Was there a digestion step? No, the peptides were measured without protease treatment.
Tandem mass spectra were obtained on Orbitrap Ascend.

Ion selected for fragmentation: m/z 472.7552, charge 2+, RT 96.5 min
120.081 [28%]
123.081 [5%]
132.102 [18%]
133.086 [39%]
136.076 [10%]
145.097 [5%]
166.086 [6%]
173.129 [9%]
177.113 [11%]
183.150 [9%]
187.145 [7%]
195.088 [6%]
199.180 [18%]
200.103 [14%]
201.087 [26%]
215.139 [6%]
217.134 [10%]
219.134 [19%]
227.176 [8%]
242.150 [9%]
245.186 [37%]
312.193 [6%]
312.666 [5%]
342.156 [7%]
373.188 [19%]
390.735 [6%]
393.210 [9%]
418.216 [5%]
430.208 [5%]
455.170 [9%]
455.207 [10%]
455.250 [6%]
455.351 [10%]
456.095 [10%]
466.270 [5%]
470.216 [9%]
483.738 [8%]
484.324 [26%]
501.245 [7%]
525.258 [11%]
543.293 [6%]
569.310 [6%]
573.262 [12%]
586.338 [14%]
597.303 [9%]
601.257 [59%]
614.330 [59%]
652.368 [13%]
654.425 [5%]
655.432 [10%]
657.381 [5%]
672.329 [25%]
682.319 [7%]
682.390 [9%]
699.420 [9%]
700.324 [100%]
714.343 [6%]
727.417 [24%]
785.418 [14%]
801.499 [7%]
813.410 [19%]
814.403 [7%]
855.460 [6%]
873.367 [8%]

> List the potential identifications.
1. GHFAGMVLI (prob. 99%)

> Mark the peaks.
y1 132.102; y2 245.186; b2 195.088; b3 342.156; b5 470.216; b6 601.257; b7 700.324; b8 813.410; y2-H2O 227.176; b7-H2O 682.319; a6 573.262; a7 672.329; a8 785.418; imm F 120.081

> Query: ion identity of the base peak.
Identity of m/z 700.324: b7 - the first 7 residues (GHFAGMV), charge 1+.